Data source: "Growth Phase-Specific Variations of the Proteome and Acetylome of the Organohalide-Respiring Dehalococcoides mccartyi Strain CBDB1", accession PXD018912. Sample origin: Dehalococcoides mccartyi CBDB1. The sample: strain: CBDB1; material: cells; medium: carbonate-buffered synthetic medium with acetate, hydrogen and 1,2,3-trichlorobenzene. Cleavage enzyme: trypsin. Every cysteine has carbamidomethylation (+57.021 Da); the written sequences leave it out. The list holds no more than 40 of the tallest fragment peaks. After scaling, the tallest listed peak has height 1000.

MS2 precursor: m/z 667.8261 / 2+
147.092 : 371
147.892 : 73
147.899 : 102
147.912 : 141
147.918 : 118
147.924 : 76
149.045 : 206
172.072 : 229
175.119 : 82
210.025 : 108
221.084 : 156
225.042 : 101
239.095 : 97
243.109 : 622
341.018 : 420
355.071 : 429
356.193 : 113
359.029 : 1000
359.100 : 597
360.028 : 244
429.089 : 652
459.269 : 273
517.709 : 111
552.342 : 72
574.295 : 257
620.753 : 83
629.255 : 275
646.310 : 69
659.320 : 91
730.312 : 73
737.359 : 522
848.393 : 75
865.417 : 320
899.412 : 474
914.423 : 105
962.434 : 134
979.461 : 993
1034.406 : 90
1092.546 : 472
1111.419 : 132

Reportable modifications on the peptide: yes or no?
Modifications to report: none.

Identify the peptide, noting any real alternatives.
1. NGALNQYDGNLR | 99%

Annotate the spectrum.
172.072 b2; 175.119 y1; 243.109 b3; 356.193 b4; 459.269 y4; 574.295 y5; 737.359 y6; 848.393 y7-NH3; 865.417 y7; 962.434 y8-NH3; 979.461 y8; 1092.546 y9

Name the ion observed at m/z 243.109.
The identity of the m/z 243.109 peak is b3: the first 3 residues (NGA), charge 1+.

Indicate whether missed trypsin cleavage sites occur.
None were missed.

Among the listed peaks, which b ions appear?
b2, b3 and b4.

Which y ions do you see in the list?
y1, y4, y5, y6, y7, y8 and y9.